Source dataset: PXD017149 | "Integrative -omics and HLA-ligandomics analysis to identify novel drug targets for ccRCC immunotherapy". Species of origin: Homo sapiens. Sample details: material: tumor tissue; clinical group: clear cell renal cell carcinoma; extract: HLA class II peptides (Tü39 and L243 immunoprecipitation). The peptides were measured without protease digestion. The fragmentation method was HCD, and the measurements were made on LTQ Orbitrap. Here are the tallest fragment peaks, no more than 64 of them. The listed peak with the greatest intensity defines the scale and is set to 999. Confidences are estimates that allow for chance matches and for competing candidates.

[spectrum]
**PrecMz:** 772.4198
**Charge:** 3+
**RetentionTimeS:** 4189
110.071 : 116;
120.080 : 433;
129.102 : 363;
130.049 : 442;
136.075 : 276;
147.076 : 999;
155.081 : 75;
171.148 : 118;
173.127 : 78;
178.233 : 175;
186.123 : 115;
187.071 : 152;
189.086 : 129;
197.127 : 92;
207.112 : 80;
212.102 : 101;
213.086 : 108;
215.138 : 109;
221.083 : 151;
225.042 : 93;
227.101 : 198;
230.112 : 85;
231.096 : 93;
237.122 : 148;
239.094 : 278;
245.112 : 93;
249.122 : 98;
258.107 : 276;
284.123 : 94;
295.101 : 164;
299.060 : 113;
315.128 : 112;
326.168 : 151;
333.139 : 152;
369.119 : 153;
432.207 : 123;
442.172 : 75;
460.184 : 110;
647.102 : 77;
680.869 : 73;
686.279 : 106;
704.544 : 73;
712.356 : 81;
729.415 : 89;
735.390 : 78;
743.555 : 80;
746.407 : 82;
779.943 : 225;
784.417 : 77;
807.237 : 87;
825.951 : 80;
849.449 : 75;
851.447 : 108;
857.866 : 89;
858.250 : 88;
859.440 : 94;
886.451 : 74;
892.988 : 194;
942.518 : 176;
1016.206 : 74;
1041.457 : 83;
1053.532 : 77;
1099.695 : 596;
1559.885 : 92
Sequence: VVGKFSIRLVPNM[Oxidation]TPEVVGEQ
Probability: 90%
Explained intensity: 52% | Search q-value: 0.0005 | Protein: Cytosolic non-specific dipeptidase (CNDP2, Q96KP4) | Position in protein: 336-356 | Protein's organism: Homo sapiens | Observed mass: 2314.238 Da | Residues whose order the peaks leave open: V1-S6, I7-V10, P11-M13, P15-E16, G19-E20
Ion assignments:
F immonium: 120.080
y1-NH3: 130.049
y1: 147.076
a2: 171.148
int(GK): 186.123
int(GE): 187.071
int(VP): 197.127
int(PN): 212.102
int(PE): 227.101
y2-H2O: 258.107
y3-H2O: 315.128
int(PEV): 326.168
y3: 333.139
y4: 432.207
int(PNM[Oxidation]T): 460.184
int(PNM[Oxidation]TPE): 686.279
b13^2+: 729.415
b14^2+: 779.943
y15^2+: 849.449
b16^2+: 892.988
b17^2+: 942.518
b10: 1099.695